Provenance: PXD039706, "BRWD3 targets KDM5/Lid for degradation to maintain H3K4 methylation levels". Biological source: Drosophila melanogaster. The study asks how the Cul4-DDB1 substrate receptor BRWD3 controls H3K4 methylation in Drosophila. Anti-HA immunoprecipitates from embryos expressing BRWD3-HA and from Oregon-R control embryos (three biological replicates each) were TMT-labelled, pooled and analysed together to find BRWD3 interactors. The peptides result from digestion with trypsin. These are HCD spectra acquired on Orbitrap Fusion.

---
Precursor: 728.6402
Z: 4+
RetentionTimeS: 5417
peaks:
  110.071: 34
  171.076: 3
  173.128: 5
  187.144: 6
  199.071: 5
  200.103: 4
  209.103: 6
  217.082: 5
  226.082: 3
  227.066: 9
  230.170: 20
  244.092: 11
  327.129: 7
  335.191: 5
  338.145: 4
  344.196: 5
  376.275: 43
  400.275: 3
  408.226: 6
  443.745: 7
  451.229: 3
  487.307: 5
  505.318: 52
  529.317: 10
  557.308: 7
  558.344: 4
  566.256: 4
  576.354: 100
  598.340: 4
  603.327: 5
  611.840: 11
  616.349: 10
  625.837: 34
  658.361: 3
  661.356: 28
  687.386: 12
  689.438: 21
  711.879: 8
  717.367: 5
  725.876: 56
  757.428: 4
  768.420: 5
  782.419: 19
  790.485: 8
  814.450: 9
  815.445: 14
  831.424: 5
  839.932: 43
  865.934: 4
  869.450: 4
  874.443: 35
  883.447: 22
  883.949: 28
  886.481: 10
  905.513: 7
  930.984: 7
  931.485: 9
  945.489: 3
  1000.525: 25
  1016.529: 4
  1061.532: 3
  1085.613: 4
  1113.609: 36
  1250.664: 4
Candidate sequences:
* (+229.16)-GLESAQANLHAEIDSLQDTLAEK(+229.16) - high, 99%
Theoretical neutral mass: 2910.5340 Da | Error: -0.8 ppm | Bond coverage: 20 of 22 | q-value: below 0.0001 | From protein: non-specific serine/threonine protein kinase (sti, M9PI41) | Residues: 1207-1229 | Observed mass: 2910.532 Da
Fragment assignments: [(110.071, "imm. H"), (199.071, "int(ES-H2O)"), (200.103, "int(AQ)"), (209.103, "int(HA)"), (217.082, "int(ES)"), (230.170, "cleaved tag"), (244.092, "int(QD)"), (338.145, "int(HAE)"), (376.275, "y1"), (400.275, "b2"), (451.229, "int(LHAE)"), (487.307, "y2-H2O"), (505.318, "y2"), (529.317, "b3"), (558.344, "y3-H2O"), (576.354, "y3"), (598.340, "b4-H2O"), (616.349, "b4"), (625.837, "b10++"), (661.356, "b11++"), (687.386, "b5"), (689.438, "y4"), (717.367, "b12-NH3++"), (725.876, "b12++"), (782.419, "b13++"), (790.485, "y5"), (815.445, "b6"), (831.424, "b14-NH3++"), (839.932, "b14++"), (869.450, "b7-NH3"), (874.443, "b15-H2O++"), (883.447, "b15++"), (883.949, "b15++ 13C"), (886.481, "b7"), (905.513, "y6"), (930.984, "b16-H2O++"), (931.485, "b16-NH3++"), (1000.525, "b8"), (1061.532, "b18++"), (1085.613, "a9"), (1113.609, "b9"), (1250.664, "b10")]